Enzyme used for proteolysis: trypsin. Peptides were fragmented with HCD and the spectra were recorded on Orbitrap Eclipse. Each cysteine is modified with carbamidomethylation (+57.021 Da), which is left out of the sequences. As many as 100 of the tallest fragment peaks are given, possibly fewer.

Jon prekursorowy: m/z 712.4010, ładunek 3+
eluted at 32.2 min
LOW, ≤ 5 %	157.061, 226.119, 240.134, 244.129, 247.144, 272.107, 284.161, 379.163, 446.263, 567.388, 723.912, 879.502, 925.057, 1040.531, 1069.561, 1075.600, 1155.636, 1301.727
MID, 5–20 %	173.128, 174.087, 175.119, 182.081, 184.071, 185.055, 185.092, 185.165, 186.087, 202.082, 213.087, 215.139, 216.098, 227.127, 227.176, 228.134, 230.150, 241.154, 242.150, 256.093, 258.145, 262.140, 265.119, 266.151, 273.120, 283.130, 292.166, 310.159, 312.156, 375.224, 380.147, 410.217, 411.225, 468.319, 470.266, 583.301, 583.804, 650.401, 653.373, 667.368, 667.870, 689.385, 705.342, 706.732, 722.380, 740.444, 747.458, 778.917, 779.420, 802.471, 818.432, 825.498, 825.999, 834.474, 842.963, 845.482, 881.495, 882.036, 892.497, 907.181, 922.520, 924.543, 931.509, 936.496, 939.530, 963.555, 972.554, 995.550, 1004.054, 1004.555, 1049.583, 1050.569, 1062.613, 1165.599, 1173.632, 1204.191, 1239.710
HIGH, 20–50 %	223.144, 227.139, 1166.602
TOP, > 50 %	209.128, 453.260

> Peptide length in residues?
The peptide is 19 residues long.

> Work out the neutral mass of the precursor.
Multiplying (m/z − 1.00728) by 3 gives a neutral mass of 2134.181 Da.

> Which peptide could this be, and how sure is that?
KYSQTIIKSFHISGVALDK (prob. 99%)

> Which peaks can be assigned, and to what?
244.129,y_2-H2O+
262.140,y_2+
292.166,b_2+
375.224,y_3+
446.263,y_4+
470.266,y_9++
667.368,b_11++
667.870,b_11++ iso1
689.385,y_7+
706.732,precursor-NH3+++
723.912,b_12++
802.471,y_8+
834.474,b_7+
845.482,b_15++
922.520,y_17++
939.530,y_9+
1004.054,y_18++
1004.555,y_18++ iso1
1069.561,y_10-NH3+
1173.632,y_11+
1301.727,y_12+

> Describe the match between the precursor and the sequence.
The calculated m/z equals 712.4002; accordingly, the error equals +1.2 ppm.